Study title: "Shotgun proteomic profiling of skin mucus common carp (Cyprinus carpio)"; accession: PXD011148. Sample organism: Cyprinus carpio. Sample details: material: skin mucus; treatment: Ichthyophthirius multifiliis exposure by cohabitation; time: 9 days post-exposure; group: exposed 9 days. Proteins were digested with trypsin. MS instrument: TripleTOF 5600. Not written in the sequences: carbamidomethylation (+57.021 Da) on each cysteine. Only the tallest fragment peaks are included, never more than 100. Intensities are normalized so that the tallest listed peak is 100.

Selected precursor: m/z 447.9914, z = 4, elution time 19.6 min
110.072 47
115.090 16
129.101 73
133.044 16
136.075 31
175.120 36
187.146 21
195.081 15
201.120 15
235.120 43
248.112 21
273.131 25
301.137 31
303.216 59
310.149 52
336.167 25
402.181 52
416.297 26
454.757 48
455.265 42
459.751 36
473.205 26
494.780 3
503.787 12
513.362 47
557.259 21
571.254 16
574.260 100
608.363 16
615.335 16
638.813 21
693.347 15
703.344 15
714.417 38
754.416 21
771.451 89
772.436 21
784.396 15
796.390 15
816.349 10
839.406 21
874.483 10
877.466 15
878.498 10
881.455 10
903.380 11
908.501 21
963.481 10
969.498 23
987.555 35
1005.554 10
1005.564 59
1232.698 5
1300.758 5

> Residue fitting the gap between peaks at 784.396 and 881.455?
For a gap of 97.059, the match is proline (P), with residue mass 97.053.

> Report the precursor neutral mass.
Applying (m/z − 1.00728) × 4 yields 1787.936 Da.

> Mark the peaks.
175.120 -> y1 +R | 303.216 -> y2 +K | 416.297 -> y3 +L | 714.417 -> y6 +SNP | 771.451 -> y7 +G | 908.501 -> y8 +H | 454.757 -> y8^2 | 1005.564 -> y9 +P | 608.363 -> y11^2 +PL | 310.149 -> b3 +TAH | 574.260 -> b5 +YT | 336.167 -> b6^2 +P | 784.396 -> b7 +L | 881.455 -> b8 +P | 638.813 -> b12^2 | 754.416 -> y7-NH3 | 987.555 -> y9-H2O | 235.120 -> internal PH | 402.181 -> internal HYT | 110.072 -> imm H | 136.075 -> imm Y

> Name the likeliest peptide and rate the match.
TAHYTPLPHGSNPLKR [firm, 99%]